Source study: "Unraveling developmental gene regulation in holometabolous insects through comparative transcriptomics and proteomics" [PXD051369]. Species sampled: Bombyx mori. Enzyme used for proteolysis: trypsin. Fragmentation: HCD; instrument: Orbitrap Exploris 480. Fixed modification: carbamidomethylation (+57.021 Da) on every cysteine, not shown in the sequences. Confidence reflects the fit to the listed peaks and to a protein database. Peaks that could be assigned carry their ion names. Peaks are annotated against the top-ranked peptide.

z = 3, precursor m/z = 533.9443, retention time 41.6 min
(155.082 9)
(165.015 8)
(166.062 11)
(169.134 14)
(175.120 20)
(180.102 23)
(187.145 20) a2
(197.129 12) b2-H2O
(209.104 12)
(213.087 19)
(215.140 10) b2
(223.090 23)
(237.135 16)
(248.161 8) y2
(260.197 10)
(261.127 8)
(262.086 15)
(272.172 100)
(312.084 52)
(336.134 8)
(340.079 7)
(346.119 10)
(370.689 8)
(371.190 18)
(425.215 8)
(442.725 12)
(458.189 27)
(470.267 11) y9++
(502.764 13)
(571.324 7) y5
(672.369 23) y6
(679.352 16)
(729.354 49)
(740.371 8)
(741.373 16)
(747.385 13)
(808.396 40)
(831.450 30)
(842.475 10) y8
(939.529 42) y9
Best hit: LTTCGQPGITSHVTK
P(correct): 90%
PTMs: only the fixed ones; Formula: C67H114N20O23S; Share of listed intensity explained: 19%; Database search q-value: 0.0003; Species: Bombyx mori; Observed mass: 1598.811 Da